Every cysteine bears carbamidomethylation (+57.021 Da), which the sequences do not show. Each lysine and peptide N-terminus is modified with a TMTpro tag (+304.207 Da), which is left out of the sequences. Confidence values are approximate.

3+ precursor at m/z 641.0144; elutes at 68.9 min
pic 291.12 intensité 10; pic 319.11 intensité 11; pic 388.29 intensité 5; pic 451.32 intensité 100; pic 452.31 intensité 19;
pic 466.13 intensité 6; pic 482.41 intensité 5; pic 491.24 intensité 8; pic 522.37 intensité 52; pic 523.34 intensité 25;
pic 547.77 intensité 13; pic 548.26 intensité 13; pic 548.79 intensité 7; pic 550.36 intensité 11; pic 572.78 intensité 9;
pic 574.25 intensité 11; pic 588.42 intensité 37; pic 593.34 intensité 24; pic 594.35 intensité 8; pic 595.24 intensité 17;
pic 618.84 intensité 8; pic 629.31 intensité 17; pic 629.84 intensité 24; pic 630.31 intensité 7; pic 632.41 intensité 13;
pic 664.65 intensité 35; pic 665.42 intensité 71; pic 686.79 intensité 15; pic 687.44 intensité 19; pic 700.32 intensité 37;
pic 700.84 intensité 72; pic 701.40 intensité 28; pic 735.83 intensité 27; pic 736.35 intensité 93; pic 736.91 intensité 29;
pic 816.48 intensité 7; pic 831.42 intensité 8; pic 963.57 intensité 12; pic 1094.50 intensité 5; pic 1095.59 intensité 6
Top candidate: GFDNNELYAAAK - 90%
Modified residues: only the fixed ones; Molecular formula: C74[13C]14H135N17[15N]4O26; Precursor error: -1.3 ppm; Intensity explained: 49%; Bond coverage: 5 of 11; Species: Streptomyces formicae; Precursor neutral mass: 1920.021 Da; Order not shown by the fragments: G1-L7
What each peak is: 451.32 (y1) | 452.31 (y1 iso1) | 482.41 (b6-H2O(2+)) | 491.24 (b6(2+) or b2-H2O) | 522.37 (y2) | 548.26 (b7(2+)) | 593.34 (y3) | 594.35 (y3 iso1) | 629.31 (b8(2+)) | 664.65 (y4 or b9(2+)) | 700.84 (b10(2+)) | 736.35 (b11(2+)) | 1094.50 (b7)

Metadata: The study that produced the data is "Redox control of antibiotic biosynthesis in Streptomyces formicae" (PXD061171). Material from Streptomyces formicae was analysed. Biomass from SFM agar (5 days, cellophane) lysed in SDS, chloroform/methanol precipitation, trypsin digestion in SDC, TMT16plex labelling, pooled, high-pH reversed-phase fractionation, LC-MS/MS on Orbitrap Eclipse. Experimental condition: material: whole-cell biomass; medium: SFM agar; time: 5 days growth. The peptides result from digestion with trypsin. Spectra were acquired by CID fragmentation; the instrument was Orbitrap Eclipse. Fragment m/z values are accurate only to about 0.5.